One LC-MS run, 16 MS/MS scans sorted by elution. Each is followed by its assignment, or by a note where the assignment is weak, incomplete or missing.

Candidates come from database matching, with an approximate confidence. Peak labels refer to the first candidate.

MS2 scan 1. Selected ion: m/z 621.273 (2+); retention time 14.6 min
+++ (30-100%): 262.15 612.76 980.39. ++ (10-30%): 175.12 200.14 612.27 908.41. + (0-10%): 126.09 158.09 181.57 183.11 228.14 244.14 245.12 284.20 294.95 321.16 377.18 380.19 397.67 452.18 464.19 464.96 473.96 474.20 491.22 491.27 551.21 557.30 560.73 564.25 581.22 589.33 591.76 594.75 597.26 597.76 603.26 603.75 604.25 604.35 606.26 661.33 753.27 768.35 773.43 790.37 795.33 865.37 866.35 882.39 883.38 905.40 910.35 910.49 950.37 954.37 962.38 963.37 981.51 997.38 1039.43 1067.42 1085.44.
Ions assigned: no ion series assigned
Proposed peptide: unassigned
Measured neutral mass: 1240.531 Da

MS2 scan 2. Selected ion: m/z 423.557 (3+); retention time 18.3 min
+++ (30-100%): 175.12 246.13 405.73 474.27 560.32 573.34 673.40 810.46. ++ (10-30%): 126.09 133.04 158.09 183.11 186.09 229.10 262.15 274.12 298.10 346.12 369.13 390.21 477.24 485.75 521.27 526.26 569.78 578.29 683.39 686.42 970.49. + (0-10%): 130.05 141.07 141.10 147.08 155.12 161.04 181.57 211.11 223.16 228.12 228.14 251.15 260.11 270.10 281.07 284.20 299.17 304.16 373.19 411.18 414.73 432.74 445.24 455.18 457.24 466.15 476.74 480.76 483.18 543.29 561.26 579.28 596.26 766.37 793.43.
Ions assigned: no ion series assigned
Proposed peptide: no confident match
Measured neutral mass: 1267.649 Da

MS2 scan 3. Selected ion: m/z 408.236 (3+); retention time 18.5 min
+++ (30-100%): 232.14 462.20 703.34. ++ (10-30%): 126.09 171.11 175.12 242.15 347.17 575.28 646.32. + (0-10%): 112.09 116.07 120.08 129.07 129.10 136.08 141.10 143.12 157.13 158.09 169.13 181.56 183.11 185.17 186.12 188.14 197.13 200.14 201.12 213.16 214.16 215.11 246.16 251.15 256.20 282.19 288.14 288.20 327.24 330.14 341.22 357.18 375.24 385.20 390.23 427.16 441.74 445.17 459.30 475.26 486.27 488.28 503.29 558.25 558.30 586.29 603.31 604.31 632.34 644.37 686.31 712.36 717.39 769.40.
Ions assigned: no ion series assigned
Proposed peptide: no peptide assigned
Measured neutral mass: 1221.686 Da
Several fragments fit a peptide of similar m/z: LGAIDDGR, charge 2, m/z 408.72; its peaks: b2 171.11, y1 175.12, y2 232.14, b3 242.15, y3 347.17, y4 462.20, y5 575.28, y6 646.32, y7 703.34

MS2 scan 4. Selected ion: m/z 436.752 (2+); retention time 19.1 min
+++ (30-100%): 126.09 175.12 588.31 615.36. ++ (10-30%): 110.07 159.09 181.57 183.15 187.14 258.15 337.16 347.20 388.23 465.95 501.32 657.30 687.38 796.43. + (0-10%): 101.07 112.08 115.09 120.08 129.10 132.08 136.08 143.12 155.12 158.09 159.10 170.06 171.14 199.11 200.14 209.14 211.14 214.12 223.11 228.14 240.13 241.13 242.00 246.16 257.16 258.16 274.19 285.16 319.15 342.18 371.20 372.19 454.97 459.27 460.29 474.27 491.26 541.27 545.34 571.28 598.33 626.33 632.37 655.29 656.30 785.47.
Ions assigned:
175.12	y1
274.19	y2
388.23	y3
501.32	y4
615.36	y5
785.47	y6
258.15	b2
372.19	b3
158.09	y1-NH3
257.16	y2-NH3
371.20	y3-NH3
598.33	y5-NH3
240.13	b2-H2O
342.18	internal NIN
126.09	Imm-K(ac)-NH3
143.12	Imm-K(ac)
Proposed peptide: SK[+42.0106]NINVR
Est. probability: 98%
PTMs: acetylation on K2
Theoretical neutral mass: 871.4876 Da
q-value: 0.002
Measured neutral mass: 871.489 Da
Residues the ladder does not order: none

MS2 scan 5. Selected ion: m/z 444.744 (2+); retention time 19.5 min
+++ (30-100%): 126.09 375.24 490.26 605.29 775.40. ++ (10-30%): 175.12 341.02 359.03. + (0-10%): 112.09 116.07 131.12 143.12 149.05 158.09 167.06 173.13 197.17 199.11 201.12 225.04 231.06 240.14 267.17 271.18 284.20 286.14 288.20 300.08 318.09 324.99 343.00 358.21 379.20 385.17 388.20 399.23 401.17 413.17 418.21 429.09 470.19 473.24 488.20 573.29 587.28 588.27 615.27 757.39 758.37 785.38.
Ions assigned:
175.12	y1
288.20	y2
375.24	y3
490.26	y4
605.29	y5
775.40	y6
388.20	y6^2+
284.20	b2
399.23	b3
158.09	y1-NH3
271.18	y2-NH3
358.21	y3-NH3
473.24	y4-NH3
587.28	y5-H2O
588.27	y5-NH3
757.39	y6-H2O
758.37	y6-NH3
379.20	y6-H2O^2+
267.17	b2-NH3
173.13	internal SL-CO
201.12	internal SL
231.06	internal DD
286.14	internal K[+42.0106]D
300.08	internal DDS-H2O
318.09	internal DDS
401.17	internal K[+42.0106]DD
488.20	internal K[+42.0106]DDS
112.09	Imm-R-NH3
126.09	Imm-K(ac)-NH3
143.12	Imm-K(ac)
Proposed peptide: IK[+42.0106]DDSLR
Est. probability: 98%
PTMs: acetylation on K2
Theoretical neutral mass: 887.4712 Da
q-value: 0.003
Measured neutral mass: 887.473 Da
Residues the ladder does not order: none

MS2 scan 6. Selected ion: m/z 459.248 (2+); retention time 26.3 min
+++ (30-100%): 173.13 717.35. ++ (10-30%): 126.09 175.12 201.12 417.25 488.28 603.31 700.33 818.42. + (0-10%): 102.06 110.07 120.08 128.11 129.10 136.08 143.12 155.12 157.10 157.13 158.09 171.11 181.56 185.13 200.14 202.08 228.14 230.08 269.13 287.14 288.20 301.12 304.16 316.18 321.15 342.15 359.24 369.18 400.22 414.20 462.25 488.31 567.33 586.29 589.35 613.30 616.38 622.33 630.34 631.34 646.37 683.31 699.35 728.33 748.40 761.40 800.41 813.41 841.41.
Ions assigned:
175.12	y1
288.20	y2
589.35	y4
646.37	y5
761.40	y6
818.42	y7
157.10	b2
158.09	y1-NH3
800.41	y7-H2O
129.10	a2
126.09	Imm-K(ac)-NH3
143.12	Imm-K(ac)
Proposed peptide: VGDGMK[+42.0106]IR
Est. probability: 95%
PTMs: acetylation on K6
Theoretical neutral mass: 916.4800 Da
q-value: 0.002
Measured neutral mass: 916.481 Da
Residues the ladder does not order: M5-K6

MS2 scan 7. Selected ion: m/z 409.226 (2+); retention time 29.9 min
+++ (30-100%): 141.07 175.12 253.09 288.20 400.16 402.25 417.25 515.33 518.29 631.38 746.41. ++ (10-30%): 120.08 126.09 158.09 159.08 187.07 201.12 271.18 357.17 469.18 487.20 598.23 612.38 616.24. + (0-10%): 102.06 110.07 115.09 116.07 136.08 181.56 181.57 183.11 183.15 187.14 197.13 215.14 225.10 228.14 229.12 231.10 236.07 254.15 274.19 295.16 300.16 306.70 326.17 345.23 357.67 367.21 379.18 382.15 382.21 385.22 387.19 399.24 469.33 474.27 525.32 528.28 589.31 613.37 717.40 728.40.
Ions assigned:
175.12	y1
288.20	y2
417.25	y3
518.29	y4
631.38	y5
746.41	y6
187.07	b2
300.16	b3
158.09	y1-NH3
271.18	y2-NH3
399.24	y3-H2O
613.37	y5-H2O
728.40	y6-H2O
159.08	a2
187.14	internal LT-CO
197.13	internal LT-H2O
201.12	internal DL-CO
215.14	internal LT
229.12	internal DL
231.10	internal TE
102.06	Imm-E
Proposed peptide: ADLTELR
Est. probability: 95%
PTMs: none
Theoretical neutral mass: 816.4341 Da
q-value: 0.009
Measured neutral mass: 816.437 Da
Residues the ladder does not order: none

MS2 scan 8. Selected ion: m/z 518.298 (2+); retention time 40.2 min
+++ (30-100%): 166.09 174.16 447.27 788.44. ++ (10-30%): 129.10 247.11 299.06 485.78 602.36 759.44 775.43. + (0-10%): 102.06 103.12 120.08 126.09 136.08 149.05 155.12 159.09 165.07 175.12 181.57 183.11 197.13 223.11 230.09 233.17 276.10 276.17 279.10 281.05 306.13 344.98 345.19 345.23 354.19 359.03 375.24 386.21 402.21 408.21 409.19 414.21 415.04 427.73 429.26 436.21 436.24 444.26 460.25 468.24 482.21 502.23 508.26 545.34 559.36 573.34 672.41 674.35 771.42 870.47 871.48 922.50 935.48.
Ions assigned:
175.12	y1
276.17	y2
375.24	y3
545.34	y5
759.44	y7
922.50	y8
136.08	Imm-Y
Proposed peptide: LYDVLGVTR
Est. probability: 80%
Competing matches: something else (prob. 20%)
Measured neutral mass: 1034.581 Da

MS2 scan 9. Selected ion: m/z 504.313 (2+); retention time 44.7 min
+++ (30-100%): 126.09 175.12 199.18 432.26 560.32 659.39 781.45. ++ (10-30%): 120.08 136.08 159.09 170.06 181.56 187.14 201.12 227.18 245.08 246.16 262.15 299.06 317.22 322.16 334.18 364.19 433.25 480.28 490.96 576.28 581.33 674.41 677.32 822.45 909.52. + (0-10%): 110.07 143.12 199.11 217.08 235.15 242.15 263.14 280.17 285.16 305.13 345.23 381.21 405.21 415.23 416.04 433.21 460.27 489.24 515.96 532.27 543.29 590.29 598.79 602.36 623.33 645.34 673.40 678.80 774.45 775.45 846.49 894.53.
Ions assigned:
317.22	y2
480.28	y3
581.33	y4
781.45	y6
894.53	y7
227.18	b2
199.18	a2
126.09	Imm-K(ac)-NH3
136.08	Imm-Y
143.12	Imm-K(ac)
Proposed peptide: IISLTYK[+42.0106]K
Est. probability: 40%
Competing matches: IISLTYKK[+42.0106] (prob. 35%); something else (prob. 25%)
The fragments leave the site open.
Measured neutral mass: 1006.611 Da

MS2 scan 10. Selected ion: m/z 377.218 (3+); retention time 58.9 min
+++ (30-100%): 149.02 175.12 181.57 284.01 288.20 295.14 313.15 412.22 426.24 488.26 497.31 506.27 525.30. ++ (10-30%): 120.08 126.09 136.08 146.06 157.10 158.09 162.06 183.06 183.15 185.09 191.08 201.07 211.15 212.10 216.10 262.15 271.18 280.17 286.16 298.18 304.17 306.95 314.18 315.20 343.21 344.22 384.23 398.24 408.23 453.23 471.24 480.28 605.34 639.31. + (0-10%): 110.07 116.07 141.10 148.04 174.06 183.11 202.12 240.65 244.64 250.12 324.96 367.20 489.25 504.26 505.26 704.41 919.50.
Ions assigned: no ion series assigned
Proposed peptide: unknown
Measured neutral mass: 1128.632 Da

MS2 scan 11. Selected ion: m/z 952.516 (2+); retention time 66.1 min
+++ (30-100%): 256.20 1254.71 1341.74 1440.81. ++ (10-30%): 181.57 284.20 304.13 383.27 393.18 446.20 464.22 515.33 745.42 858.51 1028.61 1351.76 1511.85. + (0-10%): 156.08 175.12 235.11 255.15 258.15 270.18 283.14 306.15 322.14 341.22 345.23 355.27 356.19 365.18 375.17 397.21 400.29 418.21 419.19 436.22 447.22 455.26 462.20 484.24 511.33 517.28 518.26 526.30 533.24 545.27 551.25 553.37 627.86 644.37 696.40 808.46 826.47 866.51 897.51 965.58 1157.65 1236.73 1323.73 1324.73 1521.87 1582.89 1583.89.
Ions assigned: no ion series assigned
Proposed peptide: no confident match
Measured neutral mass: 1903.017 Da

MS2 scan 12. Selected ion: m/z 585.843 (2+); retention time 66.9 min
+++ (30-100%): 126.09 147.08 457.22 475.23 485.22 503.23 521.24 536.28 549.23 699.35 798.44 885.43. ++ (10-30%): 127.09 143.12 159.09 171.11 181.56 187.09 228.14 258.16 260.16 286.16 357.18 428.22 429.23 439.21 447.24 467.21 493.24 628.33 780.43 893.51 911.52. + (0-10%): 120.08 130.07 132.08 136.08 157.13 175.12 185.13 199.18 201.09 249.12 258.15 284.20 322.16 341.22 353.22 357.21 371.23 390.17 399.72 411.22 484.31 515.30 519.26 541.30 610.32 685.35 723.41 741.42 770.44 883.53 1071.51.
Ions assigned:
147.08	y2
260.16	y3
185.13	b2
541.30	b5
628.33	b6
741.42	b7
798.44	b8
399.72	b8^2+
911.52	b9
610.32	b6-H2O
723.41	b7-H2O
780.43	b8-H2O
893.51	b9-H2O
157.13	a2
770.44	a8
883.53	a9
126.09	Imm-K(ac)-NH3
143.12	Imm-K(ac)
Proposed peptide: IAEGK[+42.0106]SLGIIGA
Est. probability: 95%
PTMs: acetylation on K5
Theoretical neutral mass: 1169.6656 Da
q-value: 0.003
Measured neutral mass: 1169.671 Da
Residues the ladder does not order: I1-A2, E3-K5, G11-A12

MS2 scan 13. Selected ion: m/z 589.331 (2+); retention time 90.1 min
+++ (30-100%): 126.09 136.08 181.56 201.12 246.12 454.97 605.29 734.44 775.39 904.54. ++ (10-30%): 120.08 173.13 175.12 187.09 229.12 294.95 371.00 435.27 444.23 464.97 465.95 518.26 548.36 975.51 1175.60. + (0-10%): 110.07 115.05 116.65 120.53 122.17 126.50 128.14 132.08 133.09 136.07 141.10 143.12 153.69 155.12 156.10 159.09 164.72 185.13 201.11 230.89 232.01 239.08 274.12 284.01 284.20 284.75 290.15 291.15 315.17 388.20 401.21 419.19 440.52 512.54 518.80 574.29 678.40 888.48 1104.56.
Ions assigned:
175.12	y1
435.27	y3
548.36	y4
734.44	y5
904.54	y6
274.12	b2
444.23	b3
246.12	a2
120.08	Imm-F
126.09	Imm-K(ac)-NH3
143.12	Imm-K(ac)
159.09	Imm-W
Proposed peptide: SWK[+42.0106]WLFLR
Est. probability: 80%
Competing matches: something else (prob. 20%)
Measured neutral mass: 1176.647 Da

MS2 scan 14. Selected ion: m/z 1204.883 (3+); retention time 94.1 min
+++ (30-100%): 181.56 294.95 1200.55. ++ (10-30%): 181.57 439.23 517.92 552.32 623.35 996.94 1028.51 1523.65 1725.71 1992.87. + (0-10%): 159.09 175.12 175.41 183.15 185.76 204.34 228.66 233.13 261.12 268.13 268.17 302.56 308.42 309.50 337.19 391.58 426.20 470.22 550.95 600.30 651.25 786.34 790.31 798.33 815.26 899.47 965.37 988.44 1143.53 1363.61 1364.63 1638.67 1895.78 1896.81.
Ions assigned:
175.12	y1
439.23	y3
552.32	y4
623.35	y5
899.47	y7
1028.51	y8
1143.53	y9
1200.55	y10
1363.61	y11
1523.65	y12
1638.67	y13
1725.71	y14
1992.87	y17
996.94	y17^2+
268.17	internal PGL
470.22	internal PGLSD
159.09	Imm-W
Proposed peptide: VEENGTWTLFSPTSAPGLSDC[+57.0215]YGDEFEALYTR
Est. probability: 90%
PTMs: carbamidomethylation on C21
Theoretical neutral mass: 3611.6039 Da
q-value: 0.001
Measured neutral mass: 3611.627 Da
Residues the ladder does not order: V1-A15, P16-L18, F26-E27, Y30-T31

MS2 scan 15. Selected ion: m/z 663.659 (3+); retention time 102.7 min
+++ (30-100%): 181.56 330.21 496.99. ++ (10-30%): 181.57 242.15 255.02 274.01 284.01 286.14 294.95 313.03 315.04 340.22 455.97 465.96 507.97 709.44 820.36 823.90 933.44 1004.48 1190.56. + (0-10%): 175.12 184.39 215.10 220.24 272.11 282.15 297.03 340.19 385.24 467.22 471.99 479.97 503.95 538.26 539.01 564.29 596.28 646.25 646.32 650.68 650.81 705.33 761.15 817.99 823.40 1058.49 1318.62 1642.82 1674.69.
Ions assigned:
175.12	y1
705.33	y5
820.36	y6
933.44	y7
467.22	y7^2+
1004.48	y8
1190.56	y9
1318.62	y10
823.40	y13^2+
650.81	y10-H2O^2+
823.90	y13^2+ iso1
Proposed peptide: [+42.0106]-MK[+42.0106]DVLQWAIDHYETR
Est. probability: 99%
PTMs: acetylation on the N-terminus and acetylation on K2
Theoretical neutral mass: 1987.9462 Da
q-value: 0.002
Measured neutral mass: 1987.955 Da
Residues the ladder does not order: M1-K2, D3-L5, H11-T14

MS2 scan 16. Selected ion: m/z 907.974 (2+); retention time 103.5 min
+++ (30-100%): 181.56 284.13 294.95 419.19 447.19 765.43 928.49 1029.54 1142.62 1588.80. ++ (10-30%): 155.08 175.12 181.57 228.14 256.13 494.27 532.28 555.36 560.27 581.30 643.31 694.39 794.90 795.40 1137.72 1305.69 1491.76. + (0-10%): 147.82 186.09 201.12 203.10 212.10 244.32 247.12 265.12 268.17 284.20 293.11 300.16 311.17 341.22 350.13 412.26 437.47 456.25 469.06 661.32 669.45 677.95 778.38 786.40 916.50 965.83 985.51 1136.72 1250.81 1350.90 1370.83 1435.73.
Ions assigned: no ion series assigned
Proposed peptide: unidentified
Measured neutral mass: 1813.933 Da

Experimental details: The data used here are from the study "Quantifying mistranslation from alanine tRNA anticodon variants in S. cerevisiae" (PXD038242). The origin of the sample is Saccharomyces cerevisiae. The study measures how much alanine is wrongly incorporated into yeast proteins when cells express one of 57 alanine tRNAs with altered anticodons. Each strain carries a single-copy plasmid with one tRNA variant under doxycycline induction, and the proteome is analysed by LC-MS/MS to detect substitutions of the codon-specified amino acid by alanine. Conditions of this sample: material: cells; medium: medium lacking leucine and uracil. Proteolysis: trypsin. Data were collected with HCD fragmentation on Orbitrap Eclipse.